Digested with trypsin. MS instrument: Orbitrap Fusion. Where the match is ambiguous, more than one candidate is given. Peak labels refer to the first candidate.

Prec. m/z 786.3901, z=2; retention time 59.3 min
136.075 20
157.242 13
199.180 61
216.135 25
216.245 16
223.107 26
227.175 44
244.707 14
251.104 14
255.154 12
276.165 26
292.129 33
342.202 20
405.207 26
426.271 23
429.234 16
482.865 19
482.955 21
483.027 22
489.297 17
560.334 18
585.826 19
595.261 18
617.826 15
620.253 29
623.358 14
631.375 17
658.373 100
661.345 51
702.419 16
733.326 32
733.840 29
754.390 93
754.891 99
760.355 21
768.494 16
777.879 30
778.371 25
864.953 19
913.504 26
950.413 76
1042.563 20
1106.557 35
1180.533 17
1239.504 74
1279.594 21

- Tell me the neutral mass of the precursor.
  1570.766 Da, the result of (m/z minus 1.00728) times 2.

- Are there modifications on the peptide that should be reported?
  Reportable modification: yes; oxidation on M6.

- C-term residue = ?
  Arginine, written R.

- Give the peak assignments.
  276.165 y(2), 405.207 y(3), 631.375 y(5), 702.419 y(6), 1106.557 y(9), 617.826 y(10)++, 661.345 y(11)++, 251.104 b(2), 595.261 b(5), 913.504 y(8)-CH4SO, 585.826 y(10)-CH4SO++, 1279.594 b(11)-NH3, 223.107 a(2), 754.390 prec-CH4SO++, 777.879 prec-NH3++, 426.271 int(QALI), 136.075 imm(Y), 754.891 prec-CH4SO++ isotope

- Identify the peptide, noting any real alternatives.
  1) SYSKEM(ox)QALIETR [99%]

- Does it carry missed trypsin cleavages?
  1 (after K4).

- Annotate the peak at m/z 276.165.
  The peak at m/z 276.165 is the ion y(2), which here means the last 2 residues (TR), charge 1+.